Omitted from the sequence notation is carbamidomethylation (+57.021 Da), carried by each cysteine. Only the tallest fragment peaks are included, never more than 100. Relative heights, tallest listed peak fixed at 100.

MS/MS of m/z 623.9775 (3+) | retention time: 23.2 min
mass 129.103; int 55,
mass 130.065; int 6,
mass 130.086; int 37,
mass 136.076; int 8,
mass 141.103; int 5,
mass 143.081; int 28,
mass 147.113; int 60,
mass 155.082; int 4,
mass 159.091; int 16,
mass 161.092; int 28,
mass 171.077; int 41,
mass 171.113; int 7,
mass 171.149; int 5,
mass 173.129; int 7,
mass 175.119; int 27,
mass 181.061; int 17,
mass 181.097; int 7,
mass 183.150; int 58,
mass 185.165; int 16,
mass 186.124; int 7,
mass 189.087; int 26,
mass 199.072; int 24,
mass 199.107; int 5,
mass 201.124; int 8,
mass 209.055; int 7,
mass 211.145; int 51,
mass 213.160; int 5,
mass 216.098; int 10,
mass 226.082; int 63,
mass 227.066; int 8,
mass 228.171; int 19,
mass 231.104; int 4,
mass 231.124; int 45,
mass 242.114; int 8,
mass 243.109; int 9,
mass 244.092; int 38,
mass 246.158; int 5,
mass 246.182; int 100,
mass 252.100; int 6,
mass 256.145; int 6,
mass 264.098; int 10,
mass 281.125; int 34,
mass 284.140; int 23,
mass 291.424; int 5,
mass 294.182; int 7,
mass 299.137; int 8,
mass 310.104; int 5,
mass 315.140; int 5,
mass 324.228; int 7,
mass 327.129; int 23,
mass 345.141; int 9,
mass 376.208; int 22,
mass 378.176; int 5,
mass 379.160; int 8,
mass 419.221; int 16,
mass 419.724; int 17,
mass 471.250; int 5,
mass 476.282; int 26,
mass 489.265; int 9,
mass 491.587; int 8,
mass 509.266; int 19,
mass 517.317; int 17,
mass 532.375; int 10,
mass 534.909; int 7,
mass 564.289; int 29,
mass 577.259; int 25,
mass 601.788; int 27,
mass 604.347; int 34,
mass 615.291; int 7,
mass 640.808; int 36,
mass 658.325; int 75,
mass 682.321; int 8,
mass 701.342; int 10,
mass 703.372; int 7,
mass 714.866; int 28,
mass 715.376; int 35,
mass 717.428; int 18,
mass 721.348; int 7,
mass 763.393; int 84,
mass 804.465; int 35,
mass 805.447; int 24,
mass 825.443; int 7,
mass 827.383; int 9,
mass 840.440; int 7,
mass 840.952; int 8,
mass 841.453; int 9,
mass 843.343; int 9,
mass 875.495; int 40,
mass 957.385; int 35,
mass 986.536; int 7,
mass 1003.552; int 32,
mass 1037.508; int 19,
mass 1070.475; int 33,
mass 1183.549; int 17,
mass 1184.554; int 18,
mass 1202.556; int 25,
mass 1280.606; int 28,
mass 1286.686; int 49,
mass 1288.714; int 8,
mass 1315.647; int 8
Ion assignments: 147.113: y1 | 246.182: y2 | 489.265: y4 | 701.342: y6 | 1202.556: y10 | 601.788: y10++ | 1315.647: y11 | 658.325: y11++ | 714.866: y12++ | 763.393: y13++ | 509.266: y13+++ | 244.092: b2 | 345.141: b3 | 129.103: y1-H2O | 130.086: y1-NH3 | 228.171: y2-H2O | 471.250: y4-H2O | 1184.554: y10-H2O | 226.082: b2-H2O | 227.066: b2-NH3 | 327.129: b3-H2O | 682.321: b12-H2O++ | 216.098: a2 | 324.228: int(PLL)
Best hit: ENTPLLNCARPDQDVK, confident
PTMs: only the fixed ones | Observed mass: 1868.911 Da

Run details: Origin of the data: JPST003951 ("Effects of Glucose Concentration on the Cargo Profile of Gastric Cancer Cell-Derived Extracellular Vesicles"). Origin (species): Mus musculus. Experimental condition: strain: GAN-KP gastric cancer cells; material: extracellular vesicles from conditioned medium. Protease: trypsin. Measurements were performed with Q Exactive as the instrument.